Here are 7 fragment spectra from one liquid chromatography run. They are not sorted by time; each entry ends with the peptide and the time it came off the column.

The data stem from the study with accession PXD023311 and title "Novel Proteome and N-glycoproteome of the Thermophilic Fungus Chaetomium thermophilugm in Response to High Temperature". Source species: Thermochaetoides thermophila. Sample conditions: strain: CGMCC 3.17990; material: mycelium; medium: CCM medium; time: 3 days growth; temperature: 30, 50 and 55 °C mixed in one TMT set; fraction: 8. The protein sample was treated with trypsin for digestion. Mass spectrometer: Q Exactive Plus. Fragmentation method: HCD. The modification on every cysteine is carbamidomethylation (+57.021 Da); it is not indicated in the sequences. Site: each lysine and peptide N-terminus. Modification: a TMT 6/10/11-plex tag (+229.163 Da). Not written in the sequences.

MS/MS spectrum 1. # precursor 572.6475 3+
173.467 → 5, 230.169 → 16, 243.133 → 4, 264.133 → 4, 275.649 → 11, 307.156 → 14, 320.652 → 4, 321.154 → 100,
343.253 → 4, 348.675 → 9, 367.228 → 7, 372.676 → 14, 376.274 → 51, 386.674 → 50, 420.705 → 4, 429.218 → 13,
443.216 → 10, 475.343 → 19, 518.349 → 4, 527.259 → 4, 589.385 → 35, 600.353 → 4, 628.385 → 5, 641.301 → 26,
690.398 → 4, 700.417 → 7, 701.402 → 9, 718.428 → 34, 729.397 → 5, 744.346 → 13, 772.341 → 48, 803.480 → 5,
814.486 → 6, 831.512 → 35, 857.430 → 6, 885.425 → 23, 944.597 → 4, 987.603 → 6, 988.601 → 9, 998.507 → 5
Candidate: HCNMILENVK - 0.99
Annotation:
ion	m/z
tag ion	230.169
int(LE)	243.133
b2^2	264.133
b3^2	321.154
b1	367.228
y1	376.274
b4^2	386.674
b5^2	443.216
y2	475.343
b2	527.259
y3	589.385
b3	641.301
y4-H2O	700.417
y4-NH3	701.402
y4	718.428
a4	744.346
b4	772.341
y5-NH3	814.486
y5	831.512
a5	857.430
b5	885.425
y6	944.597
b6	998.507
Recorded at 17.5 min

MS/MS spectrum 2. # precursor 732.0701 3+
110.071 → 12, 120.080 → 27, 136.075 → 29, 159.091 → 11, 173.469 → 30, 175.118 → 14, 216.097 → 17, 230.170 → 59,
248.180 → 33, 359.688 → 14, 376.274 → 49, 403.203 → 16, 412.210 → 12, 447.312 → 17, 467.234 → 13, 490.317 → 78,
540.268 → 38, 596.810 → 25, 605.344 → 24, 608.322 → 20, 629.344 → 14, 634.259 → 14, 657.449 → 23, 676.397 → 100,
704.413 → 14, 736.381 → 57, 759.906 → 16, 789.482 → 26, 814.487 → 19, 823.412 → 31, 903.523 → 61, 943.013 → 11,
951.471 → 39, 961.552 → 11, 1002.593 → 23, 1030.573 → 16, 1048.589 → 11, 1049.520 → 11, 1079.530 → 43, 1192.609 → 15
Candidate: AYGSQSQQLVNLWNK - 0.99
Annotation:
ion	m/z
Imm-Y	136.075
Imm-W	159.091
int(SQ)	216.097
tag ion	230.170
y1	376.274
y2	490.317
b4	608.322
y3	676.397
b5	736.381
y4	789.482
b6	823.412
y5	903.523
b7	951.471
y6	1002.593
b8	1079.530
b9	1192.609
Recorded at 28.5 min

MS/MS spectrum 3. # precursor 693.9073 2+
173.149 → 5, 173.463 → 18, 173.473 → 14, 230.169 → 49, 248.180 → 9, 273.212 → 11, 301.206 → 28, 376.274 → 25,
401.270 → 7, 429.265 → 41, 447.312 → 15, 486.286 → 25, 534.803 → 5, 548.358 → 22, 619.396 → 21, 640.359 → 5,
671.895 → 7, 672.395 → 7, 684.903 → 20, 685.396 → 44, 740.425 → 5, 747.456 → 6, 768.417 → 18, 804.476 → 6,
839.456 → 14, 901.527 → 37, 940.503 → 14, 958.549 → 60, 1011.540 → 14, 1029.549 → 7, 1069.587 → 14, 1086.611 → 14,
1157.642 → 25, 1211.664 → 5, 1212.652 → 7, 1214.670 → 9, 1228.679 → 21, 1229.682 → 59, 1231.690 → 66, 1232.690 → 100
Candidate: AQGPGQATAK - 0.99
Annotation:
ion	m/z
tag ion	230.169
a1	273.212
b1	301.206
y1	376.274
a2	401.270
b2	429.265
y2	447.312
b3	486.286
y9-H2O^2	534.803
y3	548.358
y4	619.396
b5	640.359
precursor-H2O^2	684.903
precursor-NH3^2	685.396
a6	740.425
y5	747.456
b6	768.417
y6	804.476
b7	839.456
y7	901.527
b8	940.503
y8	958.549
b9	1011.540
y9-NH3	1069.587
y9	1086.611
Recorded at 8.7 min

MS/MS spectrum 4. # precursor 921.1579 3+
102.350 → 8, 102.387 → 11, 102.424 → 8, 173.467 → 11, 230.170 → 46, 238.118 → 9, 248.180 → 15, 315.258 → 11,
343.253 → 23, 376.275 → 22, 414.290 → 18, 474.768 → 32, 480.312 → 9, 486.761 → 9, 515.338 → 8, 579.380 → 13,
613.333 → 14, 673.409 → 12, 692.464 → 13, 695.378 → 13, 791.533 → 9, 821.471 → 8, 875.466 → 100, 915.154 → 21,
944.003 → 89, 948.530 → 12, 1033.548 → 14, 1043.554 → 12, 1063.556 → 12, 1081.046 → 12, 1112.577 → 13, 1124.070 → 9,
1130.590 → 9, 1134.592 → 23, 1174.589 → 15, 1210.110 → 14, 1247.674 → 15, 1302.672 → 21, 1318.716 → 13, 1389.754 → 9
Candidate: LATGTSDPASLEAALADEEASRK - 0.99
Annotation:
ion	m/z
tag ion	230.170
a1	315.258
b1	343.253
y1	376.275
b2	414.290
y6^2	474.768
b3	515.338
b5	673.409
y11^2	695.378
b7	875.466
precursor-H2O^3	915.154
y16^2	944.003
y6	948.530
b9	1043.554
y7	1063.556
b10-H2O	1112.577
y20^2	1124.070
b10	1130.590
y8	1134.592
y21^2	1174.589
y22^2	1210.110
y9	1247.674
y10	1318.716
y11	1389.754
Recorded at 26.4 min

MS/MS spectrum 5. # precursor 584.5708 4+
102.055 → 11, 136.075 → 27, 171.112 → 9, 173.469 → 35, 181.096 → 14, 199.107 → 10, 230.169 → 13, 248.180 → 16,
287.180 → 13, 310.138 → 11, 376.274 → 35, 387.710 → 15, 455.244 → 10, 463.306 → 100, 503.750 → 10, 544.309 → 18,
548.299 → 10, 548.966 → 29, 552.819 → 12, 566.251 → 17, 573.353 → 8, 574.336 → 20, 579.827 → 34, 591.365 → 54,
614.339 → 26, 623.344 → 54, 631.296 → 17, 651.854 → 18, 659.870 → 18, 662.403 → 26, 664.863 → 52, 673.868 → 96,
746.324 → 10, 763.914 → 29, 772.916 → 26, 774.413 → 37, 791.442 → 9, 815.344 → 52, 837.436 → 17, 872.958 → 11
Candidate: EKENAGASTPTEAQSK - 0.99
Annotation:
ion	m/z
Imm-E	102.055
int(TP-CO)	171.112
int(TP-H2O)	181.096
int(TP)	199.107
tag ion	230.169
y3-H2O^2	287.180
y1	376.274
y5-NH3^2	387.710
y2	463.306
b6^2	544.309
y3-H2O	573.353
y3-NH3	574.336
b7^2	579.827
y3	591.365
b8-H2O^2	614.339
b8^2	623.344
y4	662.403
b9-H2O^2	664.863
b9^2	673.868
b11-H2O^2	763.914
b11^2	772.916
y5-NH3	774.413
y5	791.442
b12^2	837.436
b13^2	872.958
Recorded at 9.4 min

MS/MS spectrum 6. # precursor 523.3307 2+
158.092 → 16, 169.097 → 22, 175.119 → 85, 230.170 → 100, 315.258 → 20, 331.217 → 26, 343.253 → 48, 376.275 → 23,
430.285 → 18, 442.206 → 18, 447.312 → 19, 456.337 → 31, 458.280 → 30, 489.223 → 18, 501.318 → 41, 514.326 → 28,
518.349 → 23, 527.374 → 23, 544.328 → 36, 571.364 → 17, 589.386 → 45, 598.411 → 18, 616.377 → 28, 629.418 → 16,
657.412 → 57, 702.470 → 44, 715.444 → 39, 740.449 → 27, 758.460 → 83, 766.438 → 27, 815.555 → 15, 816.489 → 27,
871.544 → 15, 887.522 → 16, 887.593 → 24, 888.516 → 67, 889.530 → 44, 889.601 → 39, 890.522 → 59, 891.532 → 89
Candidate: TVGGLTIR - 0.99
Annotation:
ion	m/z
y1-NH3	158.092
y1	175.119
tag ion	230.170
b1	331.217
b2	430.285
precursor-H2O^2	514.326
b4	544.328
y6	616.377
a5	629.418
b5	657.412
y7	715.444
b6-H2O	740.449
b6	758.460
b7	871.544
Recorded at 17.5 min

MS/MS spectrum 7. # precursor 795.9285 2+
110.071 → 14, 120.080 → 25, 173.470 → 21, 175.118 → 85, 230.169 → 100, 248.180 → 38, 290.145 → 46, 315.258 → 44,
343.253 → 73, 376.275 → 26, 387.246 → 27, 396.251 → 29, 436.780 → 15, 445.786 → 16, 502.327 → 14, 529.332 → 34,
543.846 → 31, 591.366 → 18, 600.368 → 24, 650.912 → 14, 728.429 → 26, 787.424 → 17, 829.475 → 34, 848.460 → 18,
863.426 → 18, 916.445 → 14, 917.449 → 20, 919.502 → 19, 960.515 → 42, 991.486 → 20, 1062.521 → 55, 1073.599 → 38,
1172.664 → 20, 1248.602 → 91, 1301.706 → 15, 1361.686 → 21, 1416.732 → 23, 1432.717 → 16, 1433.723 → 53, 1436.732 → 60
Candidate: LWAQTMLVEDR - 0.99
Annotation:
ion	m/z
y1	175.118
tag ion	230.169
y2	290.145
a1	315.258
b1	343.253
b2	529.332
b3	600.368
b4	728.429
b5	829.475
y7	863.426
b6	960.515
y8	991.486
y9	1062.521
b7	1073.599
b8	1172.664
y10	1248.602
b9	1301.706
b10	1416.732
Recorded at 30.0 min